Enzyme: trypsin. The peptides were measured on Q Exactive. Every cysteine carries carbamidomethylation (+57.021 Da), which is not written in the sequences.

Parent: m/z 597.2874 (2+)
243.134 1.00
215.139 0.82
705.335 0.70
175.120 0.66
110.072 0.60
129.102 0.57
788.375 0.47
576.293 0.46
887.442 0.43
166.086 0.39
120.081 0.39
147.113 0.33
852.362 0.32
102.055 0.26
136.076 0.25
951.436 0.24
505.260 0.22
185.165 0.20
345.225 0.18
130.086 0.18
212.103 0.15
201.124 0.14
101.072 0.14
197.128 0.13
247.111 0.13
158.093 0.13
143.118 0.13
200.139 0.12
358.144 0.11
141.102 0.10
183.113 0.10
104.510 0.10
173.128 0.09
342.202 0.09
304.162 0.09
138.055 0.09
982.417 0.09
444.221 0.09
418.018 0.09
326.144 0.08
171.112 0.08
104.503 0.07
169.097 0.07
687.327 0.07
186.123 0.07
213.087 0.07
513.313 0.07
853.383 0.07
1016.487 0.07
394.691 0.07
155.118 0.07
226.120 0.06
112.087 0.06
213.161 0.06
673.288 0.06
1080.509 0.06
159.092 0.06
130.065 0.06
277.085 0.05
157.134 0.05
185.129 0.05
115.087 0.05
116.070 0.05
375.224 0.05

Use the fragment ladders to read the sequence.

For precursor m/z 597.2874 and charge 2+: neutral mass 1192.560 Da.

Series: y; read from: C-terminus; start: water plus a proton (19.018):
y1 175.120: +156.102 = R
y3 345.225: +170.105 = a gap (could be A + V, or G + L/I, in either order)
y4 505.260: +160.035 = C(+57.02)
y5 576.293: +71.033 = A
y6 705.335: +129.042 = E
y7 852.362: +147.027 = M(+15.99)
y8 951.436: +99.074 = V
Mass difference, last y ion to MH+: 242.13 = a gap (could be E + L/I, or K + N, in either order)

Series: b; read from: N-terminus; start: a proton (1.007):
b2 243.134: +242.127 = a gap (could be E + L/I, or K + N, in either order)
b3 342.202: +99.068 = V

Result: {242.127}VM[+15.9949]EAC{170.105}R, incomplete where a mass is shown.

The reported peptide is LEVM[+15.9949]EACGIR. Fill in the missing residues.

LE weighs 242.127, for the gap of 242.127.
GI weighs 170.106, for the gap of 170.105.
Peptide mass: 1192.558 Da (calculated).

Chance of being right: 99%
Assignments: immonium E = 102.06, immonium R-NH3 = 112.09, y1-NH3+ = 158.09, y1+ = 175.12, a2+ = 215.14, b2+ = 243.13, b3+ = 342.20, y3+ = 345.23, y4+ = 505.26, y5+ = 576.29, y6-H2O+ = 687.33, y6+ = 705.34, y7-CH4SO+ = 788.38, y7+ = 852.36, y8-CH4SO+ = 887.44, y8+ = 951.44, y9-CH4SO+ = 1016.49